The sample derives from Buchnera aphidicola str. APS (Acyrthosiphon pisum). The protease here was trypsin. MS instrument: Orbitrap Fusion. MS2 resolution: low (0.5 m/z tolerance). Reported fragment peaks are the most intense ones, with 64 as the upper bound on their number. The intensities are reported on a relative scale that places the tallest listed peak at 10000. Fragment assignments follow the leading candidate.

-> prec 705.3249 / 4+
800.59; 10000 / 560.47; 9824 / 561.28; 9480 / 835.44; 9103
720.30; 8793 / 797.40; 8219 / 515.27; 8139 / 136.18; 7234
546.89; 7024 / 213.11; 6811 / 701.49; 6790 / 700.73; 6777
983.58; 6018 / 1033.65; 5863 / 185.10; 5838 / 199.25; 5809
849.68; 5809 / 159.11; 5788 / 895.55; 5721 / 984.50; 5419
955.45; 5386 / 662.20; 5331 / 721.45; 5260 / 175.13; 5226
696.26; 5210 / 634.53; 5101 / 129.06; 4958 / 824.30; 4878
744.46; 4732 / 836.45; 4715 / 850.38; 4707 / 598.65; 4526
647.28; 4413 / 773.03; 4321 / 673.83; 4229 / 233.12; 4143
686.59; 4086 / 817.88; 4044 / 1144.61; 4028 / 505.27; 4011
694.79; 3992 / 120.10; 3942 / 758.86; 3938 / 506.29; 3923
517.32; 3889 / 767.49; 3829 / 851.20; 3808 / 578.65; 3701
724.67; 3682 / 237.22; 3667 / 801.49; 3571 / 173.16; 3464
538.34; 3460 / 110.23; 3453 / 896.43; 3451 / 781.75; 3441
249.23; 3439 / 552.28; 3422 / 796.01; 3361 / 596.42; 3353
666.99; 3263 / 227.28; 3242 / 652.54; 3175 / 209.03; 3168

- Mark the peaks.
  y14++	800.59
y7	835.44
y6	720.30
b6	797.40
imm(Y)	136.18
imm(W)	159.11
b14++	895.55
y6 iso1	721.45
y1	175.13
a1	129.06
y7 iso1	836.45
y12++	686.59
y10	1144.61
imm(F)	120.10
b11++	724.67
imm(H)	110.23
b10++	666.99

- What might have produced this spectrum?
  RFESYNWHVLDNIDGHDSESIER
Assignment confidence: 0.99

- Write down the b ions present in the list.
  b6, b10, b11 and b14.

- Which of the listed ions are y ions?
  y1, y6, y7, y10, y12 and y14.